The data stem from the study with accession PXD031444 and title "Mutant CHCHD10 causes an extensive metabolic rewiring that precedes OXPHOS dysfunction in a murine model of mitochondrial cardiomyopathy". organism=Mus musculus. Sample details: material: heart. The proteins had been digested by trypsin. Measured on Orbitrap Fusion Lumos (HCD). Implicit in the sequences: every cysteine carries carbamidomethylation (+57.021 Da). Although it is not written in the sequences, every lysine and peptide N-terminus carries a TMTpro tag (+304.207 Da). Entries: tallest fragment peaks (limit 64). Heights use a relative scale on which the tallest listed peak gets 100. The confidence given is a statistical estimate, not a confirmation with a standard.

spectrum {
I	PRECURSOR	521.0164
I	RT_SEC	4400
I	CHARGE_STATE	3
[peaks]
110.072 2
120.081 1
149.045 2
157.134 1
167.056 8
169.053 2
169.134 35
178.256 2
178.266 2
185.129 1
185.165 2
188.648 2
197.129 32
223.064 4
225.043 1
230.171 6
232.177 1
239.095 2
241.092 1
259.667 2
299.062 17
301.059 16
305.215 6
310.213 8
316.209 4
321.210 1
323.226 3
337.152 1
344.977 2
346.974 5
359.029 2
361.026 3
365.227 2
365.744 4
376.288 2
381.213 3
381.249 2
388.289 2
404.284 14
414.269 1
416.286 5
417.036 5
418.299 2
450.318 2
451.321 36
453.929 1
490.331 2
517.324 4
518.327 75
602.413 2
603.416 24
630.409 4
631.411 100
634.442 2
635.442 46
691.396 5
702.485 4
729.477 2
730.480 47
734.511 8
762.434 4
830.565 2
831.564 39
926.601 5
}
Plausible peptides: {"VNIVPVIAK": "99%"}
Mods: only the fixed ones; Chemical formula: C61[13C]14H131N13[15N]4O17; Theoretical neutral mass: 1560.0260 Da; Mass error: +0.9 ppm; Share of listed intensity explained: 77%; Residues whose order the peaks leave open: I7-A8
Interpreted peaks: internal IA-CO 157.134, internal VP-CO 169.134, internal IA 185.129, internal VP 197.129, whole tag 305.215, internal IVP 310.213, a1+ 376.288, internal PVIA 381.249, b1+ 404.284, y5++ 416.286, y1+ 451.321, a2+ 490.331, b2+ 518.327, a3+ 603.416, b3+ 631.411, y3+ 635.442, a4+ 702.485, b4+ 730.480, y4+ 734.511, y5+ 831.564, b6+ 926.601